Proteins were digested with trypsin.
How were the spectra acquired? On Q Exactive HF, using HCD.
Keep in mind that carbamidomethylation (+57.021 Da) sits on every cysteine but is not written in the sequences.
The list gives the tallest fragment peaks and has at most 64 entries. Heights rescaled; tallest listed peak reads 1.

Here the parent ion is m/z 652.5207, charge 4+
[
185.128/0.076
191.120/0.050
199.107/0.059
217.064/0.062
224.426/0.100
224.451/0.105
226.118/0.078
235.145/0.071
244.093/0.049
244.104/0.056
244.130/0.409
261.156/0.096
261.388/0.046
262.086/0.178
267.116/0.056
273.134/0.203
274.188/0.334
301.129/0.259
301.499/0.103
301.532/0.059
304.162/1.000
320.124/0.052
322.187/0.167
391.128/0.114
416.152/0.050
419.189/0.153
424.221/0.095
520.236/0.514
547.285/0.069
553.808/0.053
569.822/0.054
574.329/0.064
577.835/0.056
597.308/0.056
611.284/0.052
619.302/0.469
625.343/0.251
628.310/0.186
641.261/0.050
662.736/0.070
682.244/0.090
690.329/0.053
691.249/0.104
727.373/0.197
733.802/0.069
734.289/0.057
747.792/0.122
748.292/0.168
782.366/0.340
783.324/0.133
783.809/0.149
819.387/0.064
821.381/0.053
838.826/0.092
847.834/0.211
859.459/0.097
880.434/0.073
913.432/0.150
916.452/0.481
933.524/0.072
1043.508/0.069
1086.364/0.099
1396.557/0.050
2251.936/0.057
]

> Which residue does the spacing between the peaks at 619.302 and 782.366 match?
The residue mass of tyrosine (Y) is 163.063, which matches the gap of 163.064.

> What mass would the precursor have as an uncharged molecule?
Using (m/z − 1.00728) × 4, the mass is 2606.054 Da.

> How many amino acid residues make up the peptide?
The peptide has 21 residues.

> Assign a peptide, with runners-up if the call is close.
- HYDCSYEMHTGLAEMYVTDER (99%)

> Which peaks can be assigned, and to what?
int LA = 185.128, a2 = 273.134, b2 = 301.129, y2 = 304.162, b3 = 416.152, y3 = 419.189, y4 = 520.236, y5 = 619.302, b10++ = 662.736, b11-H2O++ = 682.244, b11++ = 691.249, b12++ = 747.792, b12++ iso1 = 748.292, y6 = 782.366, b14-H2O++ = 838.826, b14++ = 847.834, b8 = 1086.364